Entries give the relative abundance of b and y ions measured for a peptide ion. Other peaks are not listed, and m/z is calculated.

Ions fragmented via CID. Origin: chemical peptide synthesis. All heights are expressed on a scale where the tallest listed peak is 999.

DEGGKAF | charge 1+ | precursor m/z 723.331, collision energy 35
245.077  20 b2
302.098  20 b3
359.120  230 b4
365.218  40 y3
422.240  40 y4
479.261  250 y5
487.215  440 b5
558.252  999 b6
608.304  320 y6

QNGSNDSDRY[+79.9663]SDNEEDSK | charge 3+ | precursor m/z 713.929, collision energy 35
234.145  280 y2
243.109  40 b2
304.132  10 y5++
349.172  140 y3
361.154  50 y6++
418.667  20 y7++
462.183  50 y8++
478.214  250 y4
487.700  90 b9++
583.698  160 y9++
607.257  170 y5
609.215  150 b10++
616.232  130 b6
652.731  80 b11++
661.748  509 y10++
719.262  20 y11++
721.300  480 y6
762.778  999 y12++
767.266  90 b13++
818.291  60 b8
820.291  320 y13++
831.787  40 b14++
836.327  250 y7
877.313  370 y14++
896.308  160 b15++
920.829  190 y15++
923.359  140 y8
949.340  579 y16++
953.822  300 b16++
997.338  90 b17++
1006.361  190 y17++
1166.389  60 y9

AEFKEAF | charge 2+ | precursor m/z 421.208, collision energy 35
166.086  150 y1
201.087  390 b2
237.123  10 y2
321.168  10 y5++
338.669  80 b6++
348.155  60 b3
385.690  20 y6++
476.250  20 b4
494.261  70 y4
605.293  20 b5
641.329  999 y5
676.330  270 b6
770.372  10 y6

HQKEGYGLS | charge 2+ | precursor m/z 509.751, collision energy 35
219.134  30 y2
262.135  10 b4++
266.125  230 b2
276.155  10 y3
290.646  10 b5++
372.177  60 b6++
377.193  20 y7++
394.220  70 b3
400.688  30 b7++
439.219  160 y4
441.222  20 y8++
457.230  999 b8++
496.240  30 y5
523.262  40 b4
580.284  60 b5
625.283  30 y6
743.347  130 b6
753.378  470 y7
800.369  70 b7
881.436  310 y8
913.453  20 b8

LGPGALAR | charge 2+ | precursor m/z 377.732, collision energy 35
171.113  20 b2
175.119  20 y1
246.156  20 y2
292.679  999 y6++
321.190  40 y7++
325.187  10 b4
359.240  100 y3
396.224  30 b5
430.277  20 y4
487.299  30 y5
509.308  20 b6
584.352  50 y6
641.373  30 y7

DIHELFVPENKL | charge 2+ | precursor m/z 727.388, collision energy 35
229.118  45 b2
260.197  30 y2
350.205  30 y6++
366.177  194 b3
374.240  30 y3
427.724  60 b7++
480.282  45 y8++
495.220  89 b4
503.282  30 y4
544.803  134 y9++
597.793  104 b10++
600.335  358 y5
608.304  119 b5
613.332  328 y10++
661.841  999 b11++
669.874  745 y11++
699.404  597 y6
755.372  149 b6
846.472  104 y7
854.441  388 b7
951.493  30 b8
959.556  119 y8
1080.536  30 b9
1088.599  373 y9
1194.579  30 b10
1225.658  30 y10
1322.674  30 b11

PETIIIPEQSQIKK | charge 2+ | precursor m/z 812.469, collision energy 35
328.150  90 b3
441.234  100 b4
554.318  230 b5
603.382  20 y5
667.403  200 b6
699.422  100 y12++
731.441  30 y6
763.943  20 y13++
764.455  10 b7
860.484  20 y7
957.536  999 y8
1070.620  370 y9
1183.704  180 y10
1296.789  30 y11
1349.731  20 b12
1397.836  20 y12
1477.826  10 b13

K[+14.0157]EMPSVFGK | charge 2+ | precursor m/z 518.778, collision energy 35
147.113  20 y1
204.134  430 y2
272.160  170 b2
294.147  30 b5++
343.681  20 b6++
351.203  639 y3
383.202  20 y7++
403.201  340 b3
417.215  90 b7++
445.726  40 b8++
450.271  80 y4
500.254  230 b4
537.303  60 y5
587.286  120 b5
634.356  609 y6
686.354  899 b6
765.396  539 y7
833.423  999 b7
890.444  500 b8
894.439  350 y8

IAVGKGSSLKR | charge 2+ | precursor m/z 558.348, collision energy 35
175.119  113 y1
185.128  81 b2
284.197  48 b3
303.214  16 y2
324.195  32 y6++
341.218  48 b4
388.243  113 y7++
416.298  403 y3
466.288  983 y9++
469.313  97 b5
501.806  467 y10++
503.330  97 y4
526.335  145 b6
590.362  129 y5
613.367  32 b7
647.383  999 y6
700.399  113 b8
775.478  161 y7
813.483  64 b9
832.500  451 y8
931.568  145 y9
941.578  210 b10

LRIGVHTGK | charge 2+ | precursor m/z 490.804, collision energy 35
204.134  200 y2
270.192  133 b2
305.182  533 y3
338.716  266 b6++
383.277  133 b3
389.240  466 b7++
417.751  999 b8++
442.241  133 y4
539.366  333 b5
676.425  932 b6
711.415  200 y7
777.473  266 b7
834.494  266 b8